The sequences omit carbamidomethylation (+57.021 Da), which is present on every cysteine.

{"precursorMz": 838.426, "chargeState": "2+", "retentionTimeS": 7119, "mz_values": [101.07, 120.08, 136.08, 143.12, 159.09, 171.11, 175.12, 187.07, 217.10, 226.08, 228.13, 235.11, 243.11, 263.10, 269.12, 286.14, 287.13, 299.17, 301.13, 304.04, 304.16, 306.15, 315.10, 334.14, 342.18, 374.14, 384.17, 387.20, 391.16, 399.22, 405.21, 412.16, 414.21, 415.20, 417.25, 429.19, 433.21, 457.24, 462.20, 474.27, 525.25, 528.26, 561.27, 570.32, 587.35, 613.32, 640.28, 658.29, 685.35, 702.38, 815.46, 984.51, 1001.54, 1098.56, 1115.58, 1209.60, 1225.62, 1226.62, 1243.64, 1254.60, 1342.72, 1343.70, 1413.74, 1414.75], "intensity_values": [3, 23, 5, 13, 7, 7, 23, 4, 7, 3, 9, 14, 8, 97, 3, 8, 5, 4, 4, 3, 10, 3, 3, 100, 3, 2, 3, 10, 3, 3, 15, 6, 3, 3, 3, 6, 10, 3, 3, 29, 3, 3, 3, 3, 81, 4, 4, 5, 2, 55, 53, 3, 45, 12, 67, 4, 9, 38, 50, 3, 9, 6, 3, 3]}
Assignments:
Q immonium: 101.07
F immonium: 120.08
int. AV-CO: 143.12
W immonium: 159.09
int. AV: 171.11
y(1): 175.12
int. DA: 187.07
int. VQ: 228.13
a(2): 235.11
int. QN: 243.11
b(2): 263.10
int. DAV: 286.14
y(2)-NH3: 287.13
int. AVQ: 299.17
int. NW: 301.13
y(2): 304.16
a(3): 306.15
b(3): 334.14
int. VQN: 342.18
int. IDLG: 399.22
a(4): 405.21
b(4)-H2O: 415.20
y(3): 417.25
int. QNW: 429.19
b(4): 433.21
y(4)-NH3: 457.24
y(4): 474.27
int. VQNW: 528.26
b(5): 561.27
y(5)-NH3: 570.32
y(5): 587.35
y(10)-H2O++: 613.32
b(6)-NH3: 658.29
y(6)-NH3: 685.35
y(6): 702.38
y(7): 815.46
y(8)-NH3: 984.51
y(8): 1001.54
y(9)-NH3: 1098.56
y(9): 1115.58
y(10)-H2O: 1225.62
y(10)-NH3: 1226.62
y(10): 1243.64
y(11): 1342.72
y(12): 1413.74
y(12) iso1: 1414.75
Suggested sequence: FDAVQNWIDLGIER
Match confidence: 0.99
PTMs: none
Chemical formula: C76H114N20O23
Share of listed intensity explained: 92%
Bond coverage: 12 of 13
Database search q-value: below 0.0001

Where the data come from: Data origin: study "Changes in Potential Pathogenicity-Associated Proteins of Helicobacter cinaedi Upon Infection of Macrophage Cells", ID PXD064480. The sample was taken from Helicobacter cinaedi CCUG 18818 = ATCC BAA-847. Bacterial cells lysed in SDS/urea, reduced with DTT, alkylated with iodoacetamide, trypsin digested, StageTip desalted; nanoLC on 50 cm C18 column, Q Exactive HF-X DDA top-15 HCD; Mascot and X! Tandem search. Conditions of this sample: strain: ATCC BAA-847. Enzyme used for proteolysis: trypsin.